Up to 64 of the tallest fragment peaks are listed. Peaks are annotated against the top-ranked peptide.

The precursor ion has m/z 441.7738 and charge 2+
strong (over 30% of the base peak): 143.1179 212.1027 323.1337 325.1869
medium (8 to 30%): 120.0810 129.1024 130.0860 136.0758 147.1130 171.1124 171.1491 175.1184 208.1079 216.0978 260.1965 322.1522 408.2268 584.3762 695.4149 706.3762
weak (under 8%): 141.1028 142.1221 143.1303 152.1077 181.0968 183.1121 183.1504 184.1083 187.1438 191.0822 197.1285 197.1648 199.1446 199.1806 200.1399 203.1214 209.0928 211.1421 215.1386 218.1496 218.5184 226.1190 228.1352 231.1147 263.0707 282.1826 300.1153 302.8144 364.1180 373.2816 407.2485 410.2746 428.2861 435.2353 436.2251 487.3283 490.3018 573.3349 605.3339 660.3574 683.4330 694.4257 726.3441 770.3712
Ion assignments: y1 (147.11) | y2 (260.20) | y3 (373.28) | y4 (487.33) | y5 (584.38) | b2 (171.11) | y1-18 (129.10) | y1-17 (130.09) | y6-17 (695.41) | b6-18 (605.33) | a2 (143.12) | int(PNL) (325.19)
Call: GIQPNLLK, probability 0.99
Chemical formula: C40H71N11O11; Monoisotopic mass: 881.5335 Da; Intensity explained: 43%; Bonds covered: 6 of 7

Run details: Organisms in this study: Candida albicans and Proteus mirabilis HI4320. Experimental condition: strain: HI4320; medium: KBM cell culture medium; treatment: none (unconditioned medium); time: 5 h. The digest was prepared with trypsin. MS used: Q Exactive HF.